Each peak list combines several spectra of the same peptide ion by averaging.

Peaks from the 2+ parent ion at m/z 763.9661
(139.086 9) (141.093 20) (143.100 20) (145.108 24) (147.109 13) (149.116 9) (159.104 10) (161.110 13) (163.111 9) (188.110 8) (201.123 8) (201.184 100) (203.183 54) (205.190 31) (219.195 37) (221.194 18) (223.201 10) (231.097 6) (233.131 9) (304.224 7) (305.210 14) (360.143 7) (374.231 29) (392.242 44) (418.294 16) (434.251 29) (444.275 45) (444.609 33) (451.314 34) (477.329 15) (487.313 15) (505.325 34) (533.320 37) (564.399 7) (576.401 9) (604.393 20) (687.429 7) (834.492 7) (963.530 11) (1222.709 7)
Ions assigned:
ion	m/z
y1	451.31
y2	564.40
b1	392.24
b2	505.33
b3	604.39
b6	963.53
b2-18	487.31
b4-18	687.43
a2	477.33
a3	576.40
int. TEE	360.14
cleaved tag	305.21
Peptide call: (+304.21)-SLVTEELK(+304.21) (prob. 99%)
Monoisotopic mass: 1525.9177 Da | Intensity explained: 26% | Backbone bonds with an ion: 5 of 7 | Stretches of unproven order: T4-E6

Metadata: The material is from Arabidopsis thaliana. Fragmentation: HCD.